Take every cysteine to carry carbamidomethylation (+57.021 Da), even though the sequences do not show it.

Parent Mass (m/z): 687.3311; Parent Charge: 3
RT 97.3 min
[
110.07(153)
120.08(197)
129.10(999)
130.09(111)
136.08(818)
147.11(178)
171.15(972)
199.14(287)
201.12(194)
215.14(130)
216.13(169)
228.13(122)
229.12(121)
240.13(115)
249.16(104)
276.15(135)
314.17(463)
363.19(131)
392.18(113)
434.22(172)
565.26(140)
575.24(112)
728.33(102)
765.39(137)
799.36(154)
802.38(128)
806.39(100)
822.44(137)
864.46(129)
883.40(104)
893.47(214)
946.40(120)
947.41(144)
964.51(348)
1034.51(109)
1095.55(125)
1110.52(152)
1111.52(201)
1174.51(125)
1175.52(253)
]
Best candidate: LNM[Oxidation]EAINYMAADGDFKIK
Posterior probability: 90%
Mods: oxidation on M3; Formula: C90H142N22O29S2; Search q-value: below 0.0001; Taxon: Mus musculus; Neutral mass: 2058.971 Da; Order not fixed by the main ion series: L1-N2, M3-A5, I6-N7, D12-I17
Fragment ions: 120.08 = immonium F; 129.10 = y1-H2O; 130.09 = y1-NH3; 136.08 = immonium Y; 147.11 = y1; 228.13 = b2; 575.24 = b5; 802.38 = b7; 822.44 = y7; 893.47 = y8; 964.51 = y9; 1095.55 = y10
Likely co-fragmented peptide: VVDLM[Oxidation]AYMASKE/2 at m/z 686.83, with 199.14 = b2; 276.15 = y2; 314.17 = b3; 363.19 = y3; 434.22 = y4; 565.26 = y5; 728.33 = y6; 799.36 = y7; 946.40 = y8; 1174.51 = y10

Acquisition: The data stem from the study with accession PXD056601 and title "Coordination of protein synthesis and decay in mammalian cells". Sample origin: Mus musculus. Peptides were produced with trypsin as the protease. Measured on Orbitrap Exploris 480 (HCD).